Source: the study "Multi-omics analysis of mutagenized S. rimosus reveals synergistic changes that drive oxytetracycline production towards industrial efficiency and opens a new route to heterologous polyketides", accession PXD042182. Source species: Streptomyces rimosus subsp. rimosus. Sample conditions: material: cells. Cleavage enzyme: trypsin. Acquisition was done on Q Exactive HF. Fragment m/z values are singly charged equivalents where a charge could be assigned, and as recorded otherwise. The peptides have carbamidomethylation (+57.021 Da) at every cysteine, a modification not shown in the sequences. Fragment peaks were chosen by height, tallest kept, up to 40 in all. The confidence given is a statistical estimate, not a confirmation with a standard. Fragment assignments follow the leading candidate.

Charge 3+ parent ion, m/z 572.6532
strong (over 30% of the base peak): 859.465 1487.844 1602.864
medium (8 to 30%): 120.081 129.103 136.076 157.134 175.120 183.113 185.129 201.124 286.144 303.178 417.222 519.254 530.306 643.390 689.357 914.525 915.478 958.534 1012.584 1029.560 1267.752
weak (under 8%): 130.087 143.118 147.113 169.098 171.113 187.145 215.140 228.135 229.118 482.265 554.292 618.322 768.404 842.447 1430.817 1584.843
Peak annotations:
- 136.076: Imm-Y
- 143.118: internal-AV-CO
- 157.134: internal-LA-CO
- 171.113: internal-AV
- 175.120: y1
- 185.129: internal-LA
- 201.124: a2
- 229.118: b2
- 286.144: b3
- 303.178: y2
- 519.254: y4
- 618.322: y5
- 689.357: y6
- 1012.584: y9
- 1267.752: y11
- 1430.817: y12
- 1487.844: y13
- 1584.843: y14-H2O
- 1602.864: y14
Top hit: LDGYVRPLLAVSEQR
Chance of being right: 0.99
Modifications: none; Elemental formula: C76H126N22O23; Theoretical neutral mass: 1714.9366 Da; Intensity explained: 60%; Bond coverage: 10 of 14; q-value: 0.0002; Protein match: Fructose-bisphosphate aldolase (fba2, A0ABY3Z4Z8); Position in protein: 102-116; Protein's organism: Streptomyces rimosus; Stretches of unproven order: V5-R6, P7-L9, S12-E13